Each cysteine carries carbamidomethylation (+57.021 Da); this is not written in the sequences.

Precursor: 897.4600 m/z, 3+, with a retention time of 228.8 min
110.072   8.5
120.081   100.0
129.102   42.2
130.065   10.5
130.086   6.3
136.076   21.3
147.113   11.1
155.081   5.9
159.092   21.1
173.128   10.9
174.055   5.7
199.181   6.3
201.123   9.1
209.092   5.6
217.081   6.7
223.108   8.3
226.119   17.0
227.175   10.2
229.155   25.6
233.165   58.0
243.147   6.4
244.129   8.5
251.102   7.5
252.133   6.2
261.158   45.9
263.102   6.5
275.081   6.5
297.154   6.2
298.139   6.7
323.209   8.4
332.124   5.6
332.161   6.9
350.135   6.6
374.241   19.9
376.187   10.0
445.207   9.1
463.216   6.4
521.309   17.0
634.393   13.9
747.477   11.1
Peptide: LFDSICNNKWFTDTSIILFLNK selected as M+1 (about even, 55%); or LFDSICNN(+0.98)KWFTDTSIILFLNK (less likely, 15%); or LFDSICN(+0.98)NKWFTDTSIILFLNK (less likely, 15%)
Measured neutral mass: 2689.358 Da (M+1 peak)
Marked peaks for the leading candidate:
110.072   8.5 "n/a"
120.081   100.0 "imm F"
129.102   42.2 "y1-H2O"
130.065   10.5 "n/a"
130.086   6.3 "y1-NH3"
136.076   21.3 "n/a"
147.113   11.1 "y1"
155.081   5.9 "n/a"
159.092   21.1 "imm W"
173.128   10.9 "int. SI-CO"
174.055   5.7 "n/a"
199.181   6.3 "int. II-CO"
201.123   9.1 "int. SI"
209.092   5.6 "n/a"
217.081   6.7 "int. TD"
223.108   8.3 "n/a"
226.119   17.0 "n/a"
227.175   10.2 "int. II"
229.155   25.6 "n/a"
233.165   58.0 "a2"
243.147   6.4 "b2-H2O"
244.129   8.5 "y2-NH3"
251.102   7.5 "n/a"
252.133   6.2 "n/a"
261.158   45.9 "b2"
263.102   6.5 "int. FD"
275.081   6.5 "int. CN"
297.154   6.2 "n/a"
298.139   6.7 "n/a"
323.209   8.4 "n/a"
332.124   5.6 "int. FDS-H2O"
332.161   6.9 "n/a"
350.135   6.6 "int. FDS"
374.241   19.9 "y3"
376.187   10.0 "b3"
445.207   9.1 "b4-H2O"
463.216   6.4 "b4"
521.309   17.0 "y4"
634.393   13.9 "y5"
747.477   11.1 "y6"

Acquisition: Organism(s): Homo sapiens. The proteins were cleaved with trypsin. Ion dissociation was performed by HCD.